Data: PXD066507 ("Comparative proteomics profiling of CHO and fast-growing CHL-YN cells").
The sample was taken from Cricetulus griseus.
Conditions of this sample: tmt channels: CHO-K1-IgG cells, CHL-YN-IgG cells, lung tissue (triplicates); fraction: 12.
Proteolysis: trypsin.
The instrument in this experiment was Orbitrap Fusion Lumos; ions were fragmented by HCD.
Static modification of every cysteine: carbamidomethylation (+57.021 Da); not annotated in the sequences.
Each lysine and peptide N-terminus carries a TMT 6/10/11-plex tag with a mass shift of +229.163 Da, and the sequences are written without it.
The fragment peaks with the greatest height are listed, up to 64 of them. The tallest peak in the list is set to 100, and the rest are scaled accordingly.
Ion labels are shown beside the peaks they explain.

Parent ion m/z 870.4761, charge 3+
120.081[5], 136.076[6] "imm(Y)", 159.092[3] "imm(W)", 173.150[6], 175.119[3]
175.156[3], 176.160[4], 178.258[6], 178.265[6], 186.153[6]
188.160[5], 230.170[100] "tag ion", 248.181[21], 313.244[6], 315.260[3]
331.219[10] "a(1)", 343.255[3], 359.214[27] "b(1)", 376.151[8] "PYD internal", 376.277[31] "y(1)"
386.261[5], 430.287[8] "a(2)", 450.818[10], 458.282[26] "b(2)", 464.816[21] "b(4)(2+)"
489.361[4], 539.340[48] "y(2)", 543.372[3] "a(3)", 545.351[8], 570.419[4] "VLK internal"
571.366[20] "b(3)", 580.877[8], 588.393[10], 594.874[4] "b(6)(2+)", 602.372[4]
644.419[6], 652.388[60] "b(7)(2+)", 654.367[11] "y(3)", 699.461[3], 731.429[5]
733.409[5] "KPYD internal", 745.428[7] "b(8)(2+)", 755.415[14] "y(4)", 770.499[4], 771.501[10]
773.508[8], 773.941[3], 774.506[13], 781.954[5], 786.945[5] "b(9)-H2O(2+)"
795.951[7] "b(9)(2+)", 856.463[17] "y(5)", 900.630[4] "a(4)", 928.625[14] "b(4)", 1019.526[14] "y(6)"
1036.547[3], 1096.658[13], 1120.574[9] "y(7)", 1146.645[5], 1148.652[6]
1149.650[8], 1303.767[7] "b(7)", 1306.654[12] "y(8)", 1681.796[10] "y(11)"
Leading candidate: EVLKPYDWTYTTDYK
Confidence: 99%
Next best: -
Mods: only the fixed ones
Formula: C115[13C]12H188N21[15N]3O34
Monoisotopic mass: 2608.4033 Da
Explained intensity: 70%
Backbone bonds with an ion: 13 of 14
Neutral mass: 2608.406 Da
Order taken from the database: P5-Y6